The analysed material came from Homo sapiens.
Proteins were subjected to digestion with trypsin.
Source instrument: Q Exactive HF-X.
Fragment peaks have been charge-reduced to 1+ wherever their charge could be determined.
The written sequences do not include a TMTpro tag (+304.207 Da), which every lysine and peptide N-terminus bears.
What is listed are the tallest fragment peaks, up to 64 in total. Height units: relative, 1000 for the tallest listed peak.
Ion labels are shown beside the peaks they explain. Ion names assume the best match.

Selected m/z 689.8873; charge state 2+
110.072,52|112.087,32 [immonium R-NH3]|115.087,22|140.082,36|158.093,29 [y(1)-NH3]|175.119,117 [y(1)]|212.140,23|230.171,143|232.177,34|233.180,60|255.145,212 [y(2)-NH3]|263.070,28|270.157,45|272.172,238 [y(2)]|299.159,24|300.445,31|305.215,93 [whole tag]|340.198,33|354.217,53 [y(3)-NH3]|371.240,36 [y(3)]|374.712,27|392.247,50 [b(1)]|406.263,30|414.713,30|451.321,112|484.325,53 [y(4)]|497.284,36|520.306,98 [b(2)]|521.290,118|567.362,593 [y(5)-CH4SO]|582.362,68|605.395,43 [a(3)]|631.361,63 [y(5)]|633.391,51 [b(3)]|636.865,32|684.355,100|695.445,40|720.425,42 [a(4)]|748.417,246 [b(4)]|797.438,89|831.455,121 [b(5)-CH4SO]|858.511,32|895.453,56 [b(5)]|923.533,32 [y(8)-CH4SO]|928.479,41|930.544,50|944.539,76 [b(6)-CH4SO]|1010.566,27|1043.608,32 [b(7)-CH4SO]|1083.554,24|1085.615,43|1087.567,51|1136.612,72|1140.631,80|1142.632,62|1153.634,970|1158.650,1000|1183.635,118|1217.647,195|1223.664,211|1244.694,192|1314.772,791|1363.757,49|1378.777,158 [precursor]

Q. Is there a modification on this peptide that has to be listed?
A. Yes (oxidation on M5).

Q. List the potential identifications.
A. SQIDM(+15.99)LVPR, 99%

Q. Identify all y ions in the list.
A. y1, y2, y3, y4 and y5.